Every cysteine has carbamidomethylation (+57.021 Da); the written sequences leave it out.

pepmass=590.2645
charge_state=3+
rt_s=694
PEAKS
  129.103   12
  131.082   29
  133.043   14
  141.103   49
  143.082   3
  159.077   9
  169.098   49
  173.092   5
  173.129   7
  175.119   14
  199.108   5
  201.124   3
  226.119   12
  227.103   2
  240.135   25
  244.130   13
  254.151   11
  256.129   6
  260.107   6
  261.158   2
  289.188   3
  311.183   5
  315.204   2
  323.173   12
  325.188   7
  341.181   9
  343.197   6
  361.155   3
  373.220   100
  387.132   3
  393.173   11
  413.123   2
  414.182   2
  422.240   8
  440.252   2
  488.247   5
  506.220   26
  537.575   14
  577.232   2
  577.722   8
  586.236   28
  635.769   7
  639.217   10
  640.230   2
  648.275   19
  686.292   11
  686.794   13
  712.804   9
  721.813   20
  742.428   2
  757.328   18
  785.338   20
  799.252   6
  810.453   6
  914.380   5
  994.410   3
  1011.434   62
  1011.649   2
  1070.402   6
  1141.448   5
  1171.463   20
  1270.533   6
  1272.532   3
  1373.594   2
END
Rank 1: SAPAATVCPEHCDPTR
Estimated probability: 0.99
Close rivals: none
Mods: only the fixed ones
Calculated monoisotopic mass: 1767.7669 Da
Error: +2.7 ppm
Intensity explained: 88%
Bonds covered: 13 of 15
Species: Mus musculus
Residues the ladder does not order: S1-A2, P14-T15
Fragment ions:
- a2, 131.082
- imm C(cam), 133.043
- internal AP-CO, 141.103
- internal AA, 143.082
- b2, 159.077
- internal AP, 169.098
- internal AT, 173.092
- internal TV-CO, 173.129
- y1, 175.119
- internal PT, 199.108
- internal TV, 201.124
- internal AAT-H2O, 226.119
- internal PE, 227.103
- internal APA, 240.135
- internal AAT, 244.130
- b3, 256.129
- internal VC, 260.107
- internal PAAT, 341.181
- internal AATV, 343.197
- internal TVC, 361.155
- y3, 373.220
- internal CPE, 387.132
- y6^2, 393.173
- internal HCD, 413.123
- internal PAATV, 440.252
- y4, 488.247
- y8^2, 506.220
- y14^3, 537.575
- y9-H2O^2, 577.232
- y9-NH3^2, 577.722
- y9^2, 586.236
- y10^2, 635.769
- internal PEHCD, 639.217
- y5, 648.275
- y11^2, 686.292
- y11^2 M+1, 686.794
- y12-H2O^2, 712.804
- y12^2, 721.813
- y13^2, 757.328
- y6, 785.338
- y7, 914.380
- y8-NH3, 994.410
- y8, 1011.434
- y9, 1171.463
- y10, 1270.533

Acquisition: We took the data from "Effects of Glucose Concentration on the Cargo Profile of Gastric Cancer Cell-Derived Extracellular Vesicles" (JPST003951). Organism(s): Mus musculus. Sample conditions: strain: GAN-KP gastric cancer cells; material: extracellular vesicles from conditioned medium. Proteolysis: trypsin. MS instrument: Q Exactive.